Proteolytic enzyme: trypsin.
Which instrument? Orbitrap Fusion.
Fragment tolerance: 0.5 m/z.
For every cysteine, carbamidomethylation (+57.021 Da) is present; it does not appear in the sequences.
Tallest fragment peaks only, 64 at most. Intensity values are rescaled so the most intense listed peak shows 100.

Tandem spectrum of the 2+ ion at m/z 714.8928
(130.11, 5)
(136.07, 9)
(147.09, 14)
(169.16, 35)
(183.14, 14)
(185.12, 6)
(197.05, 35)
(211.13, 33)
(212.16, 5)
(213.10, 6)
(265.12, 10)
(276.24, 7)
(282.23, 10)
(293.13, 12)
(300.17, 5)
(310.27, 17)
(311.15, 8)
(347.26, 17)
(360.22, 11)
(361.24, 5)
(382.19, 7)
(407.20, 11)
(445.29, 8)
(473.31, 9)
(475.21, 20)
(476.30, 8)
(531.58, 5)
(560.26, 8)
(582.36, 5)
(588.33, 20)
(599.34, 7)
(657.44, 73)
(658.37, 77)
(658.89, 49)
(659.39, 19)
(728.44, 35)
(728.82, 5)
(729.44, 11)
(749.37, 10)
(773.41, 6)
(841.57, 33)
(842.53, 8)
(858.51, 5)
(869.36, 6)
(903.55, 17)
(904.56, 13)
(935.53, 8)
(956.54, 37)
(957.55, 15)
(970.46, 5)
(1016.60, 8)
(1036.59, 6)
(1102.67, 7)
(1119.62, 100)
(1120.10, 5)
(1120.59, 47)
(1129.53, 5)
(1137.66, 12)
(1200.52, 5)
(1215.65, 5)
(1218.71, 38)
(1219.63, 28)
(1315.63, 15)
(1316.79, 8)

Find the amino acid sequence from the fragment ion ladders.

Precursor record: m/z 714.8928 | charge 2+ | neutral mass 1427.771 Da.

y series, C-terminal residue first, counted from water plus a proton (19.018):
y1 147.09: +128.07 = K/Q
y2 276.24: +129.15 = E
y3 347.26: +71.02 = A
y ion 657.44: +310.18 = perhaps F + Y, or M(+15.99) + Y (order unknown)
y ion 728.44: +71.00 = A
y ion 841.57: +113.13 = L/I
y ion 956.54: +114.97 = D
y ion 1119.62: +163.08 = Y
y ion 1218.71: +99.09 = V
y ion 1315.63: +96.92 = P
MH+ - last y ion: 113.15 = L/I

Series: b; read from: N-terminus; start: a proton (1.007):
b2 211.13: +210.12 = perhaps L/I + P (order unknown)
b3 310.27: +99.14 = V
b4 473.31: +163.04 = Y
b5 588.33: +115.02 = D

From these steps alone: LPVYDLA[310.18]AE(K/Q). Mass does not tell L from I, so L stands for either.

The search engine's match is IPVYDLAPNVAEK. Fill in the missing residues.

PNV accounts for the 310.18 gap (calc. 310.164).
The peptide's calculated mass is 1427.766 Da.

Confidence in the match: very high, 99%
Interpreted peaks:
1119.62  y10
658.37  y12^2+
657.44  y6
1218.71  y11
956.54  y9
728.44  y7
211.13  b2
841.57  y8
1219.63  y11 isotope
588.33  b5
347.26  y3
310.27  b3
957.55  y9 isotope
1315.63  y12
183.14  a2
147.09  y1
282.23  a3
136.07  immonium Y
473.31  b4
1316.79  y12 isotope
445.29  a4
842.53  y8 isotope
1102.67  y10-NH3
276.24  y2
130.11  y1-NH3